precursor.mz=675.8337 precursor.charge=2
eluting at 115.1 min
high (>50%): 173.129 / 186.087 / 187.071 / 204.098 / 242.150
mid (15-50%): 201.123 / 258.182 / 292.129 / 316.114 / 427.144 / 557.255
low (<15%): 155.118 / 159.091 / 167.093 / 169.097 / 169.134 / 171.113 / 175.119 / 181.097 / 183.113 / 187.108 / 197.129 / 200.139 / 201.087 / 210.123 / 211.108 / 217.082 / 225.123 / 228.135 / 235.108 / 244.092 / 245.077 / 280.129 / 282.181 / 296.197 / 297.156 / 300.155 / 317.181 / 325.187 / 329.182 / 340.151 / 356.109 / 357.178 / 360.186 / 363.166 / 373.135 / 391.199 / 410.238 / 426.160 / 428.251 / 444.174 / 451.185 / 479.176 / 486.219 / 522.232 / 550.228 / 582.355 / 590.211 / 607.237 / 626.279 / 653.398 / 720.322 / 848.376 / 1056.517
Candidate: LQDEAYQVSLQG
Confidence in the match: firm
Precursor mass error: +4.8 ppm; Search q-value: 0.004; Organism: Mus musculus
Explained peaks: 186.087 (y2-H2O), 187.071 (y2-NH3), 204.098 (y2), 242.150 (b2), 316.114 (int. DEA), 557.255 (b5), 357.178 (b3), 479.176 (int. DEAY), 720.322 (b6), 225.123 (b2-NH3), 373.135 (int. QDE), 329.182 (a3), 848.376 (b7), 444.174 (int. QDEA), 363.166 (int. AYQ), 300.155 (y3-NH3), 317.181 (y3), 486.219 (b4), 340.151 (b3-NH3), 391.199 (int. YQV), 428.251 (int. QVSL)

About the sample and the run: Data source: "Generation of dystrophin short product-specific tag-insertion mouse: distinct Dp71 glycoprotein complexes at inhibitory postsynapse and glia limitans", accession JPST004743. Derived from Mus musculus. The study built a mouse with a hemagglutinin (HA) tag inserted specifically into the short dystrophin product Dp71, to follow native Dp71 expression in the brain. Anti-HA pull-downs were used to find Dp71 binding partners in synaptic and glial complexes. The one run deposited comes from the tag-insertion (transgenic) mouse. Proteolytic enzyme: trypsin. The measurements used Q Exactive as the mass spectrometer and HCD for fragmentation.